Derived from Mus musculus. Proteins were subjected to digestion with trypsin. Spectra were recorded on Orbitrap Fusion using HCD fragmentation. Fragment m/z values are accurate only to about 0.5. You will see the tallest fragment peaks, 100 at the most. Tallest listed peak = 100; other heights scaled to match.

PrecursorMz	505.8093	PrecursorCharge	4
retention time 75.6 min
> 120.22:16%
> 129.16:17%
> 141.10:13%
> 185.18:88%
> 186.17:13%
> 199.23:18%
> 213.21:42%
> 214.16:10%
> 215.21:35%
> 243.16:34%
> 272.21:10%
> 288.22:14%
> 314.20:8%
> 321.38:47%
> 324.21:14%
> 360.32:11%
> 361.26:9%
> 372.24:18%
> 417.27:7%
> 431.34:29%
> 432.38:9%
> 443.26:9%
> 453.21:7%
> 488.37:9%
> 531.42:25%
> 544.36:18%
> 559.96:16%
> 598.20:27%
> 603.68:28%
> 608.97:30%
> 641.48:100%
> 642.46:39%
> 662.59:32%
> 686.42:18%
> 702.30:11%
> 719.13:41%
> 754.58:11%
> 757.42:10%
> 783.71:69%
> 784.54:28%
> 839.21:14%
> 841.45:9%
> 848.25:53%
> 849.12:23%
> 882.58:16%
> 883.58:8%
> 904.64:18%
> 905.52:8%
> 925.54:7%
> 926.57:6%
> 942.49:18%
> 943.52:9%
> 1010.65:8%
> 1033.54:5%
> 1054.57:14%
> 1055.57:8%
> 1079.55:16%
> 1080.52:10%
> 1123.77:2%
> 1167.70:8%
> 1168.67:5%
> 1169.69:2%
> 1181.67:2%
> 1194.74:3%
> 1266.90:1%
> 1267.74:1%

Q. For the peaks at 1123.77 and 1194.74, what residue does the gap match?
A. The residue mass of alanine (A) is 71.04, which matches the gap of 70.97.

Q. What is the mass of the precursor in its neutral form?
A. With 1.00728 as the proton mass, (m/z − 1.00728) × 4 = 2019.208 Da.

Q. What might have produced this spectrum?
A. VLLEELEALKQLPLAGRK
Probability: 99%

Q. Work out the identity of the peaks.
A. 129.16 [y1-18], 185.18 [a2], 213.21 [b2], 321.38 [y6^2], 360.32 [y3], 431.34 [y4], 432.38 [y4 iso1], 544.36 [y5], 598.20 [y11^2], 603.68 [y16^3], 641.48 [y6], 642.46 [y6 iso1], 662.59 [y12^2], 719.13 [y13^2], 754.58 [y7], 783.71 [y14^2], 839.21 [y15-18^2], 848.25 [y15^2], 882.58 [y8], 883.58 [y8 iso1], 904.64 [y16^2], 1123.77 [y10], 1194.74 [y11], 1266.90 [b11]

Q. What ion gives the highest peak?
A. It is y6 at m/z 641.48: the last 6 residues (PLAGRK), charge 1+.

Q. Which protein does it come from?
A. A-kinase anchor protein 9 (Akap9, Q70FJ1), residues 1616 to 1633.

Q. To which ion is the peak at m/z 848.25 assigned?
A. The peak at m/z 848.25 is assigned to y15^2, which represents the last 15 residues (EELEALKQLPLAGRK), charge 2+.